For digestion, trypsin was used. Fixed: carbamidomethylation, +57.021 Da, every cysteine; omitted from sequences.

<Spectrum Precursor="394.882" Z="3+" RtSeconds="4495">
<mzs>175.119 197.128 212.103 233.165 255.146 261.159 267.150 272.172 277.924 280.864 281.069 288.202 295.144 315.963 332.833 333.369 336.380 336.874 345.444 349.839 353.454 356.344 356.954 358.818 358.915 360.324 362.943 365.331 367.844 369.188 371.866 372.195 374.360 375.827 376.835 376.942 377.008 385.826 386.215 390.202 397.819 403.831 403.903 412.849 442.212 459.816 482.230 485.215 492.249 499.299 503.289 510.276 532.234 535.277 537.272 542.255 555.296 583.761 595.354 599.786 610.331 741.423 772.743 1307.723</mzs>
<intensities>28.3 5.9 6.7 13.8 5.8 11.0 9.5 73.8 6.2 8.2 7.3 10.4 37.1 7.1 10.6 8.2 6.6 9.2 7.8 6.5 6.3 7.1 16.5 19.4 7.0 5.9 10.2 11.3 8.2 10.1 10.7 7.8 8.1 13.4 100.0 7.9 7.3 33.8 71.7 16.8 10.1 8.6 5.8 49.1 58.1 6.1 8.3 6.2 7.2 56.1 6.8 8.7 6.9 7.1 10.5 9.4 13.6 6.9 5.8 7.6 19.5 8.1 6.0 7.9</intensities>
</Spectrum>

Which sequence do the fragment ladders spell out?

The precursor is at m/z 394.882, its charge is 3+, and its neutral mass is 1181.624 Da.

y series, read from the C-terminus, beginning at water plus a proton (19.018):
y1 175.119: +156.101 = R
y2 272.172: +97.053 = P
y3 386.215: +114.043 = N
y4 499.299: +113.084 = L/I
y6 741.423: +242.124 = tentatively E + L/I, or K + N, order unknown
Intact peptide (MH+) less the final y ion: 441.21 = an open gap

Stepping through the b ions from the N-terminus, beginning from a proton (1.007):
b2 295.144: +294.137 = possibly F + F
b3 442.212: +147.068 = F
b4 555.296: +113.084 = L/I

The complement of y 499.299 lies 129.04 from b 555.296: E

Result: [294.137]FLELNPR, incomplete where a mass is shown. Leu and Ile weigh the same, so both are written L.

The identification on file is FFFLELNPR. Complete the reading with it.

294.137 = FF (calculated 294.137)
Whole peptide: calculated 1181.623 Da, measured 1181.624.

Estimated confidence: 0.99
Peaks accounted for:
  175.119 y1+
  255.146 y2-NH3+
  267.150 a2+
  272.172 y2+
  295.144 b2+
  369.188 y3-NH3+
  372.195 int. FLE-H2O
  386.215 y3+
  390.202 int. FLE
  442.212 b3+
  499.299 y4+
  503.289 int. FLEL
  537.272 int. FFLE
  555.296 b4+
  610.331 y5-H2O+
  741.423 y6+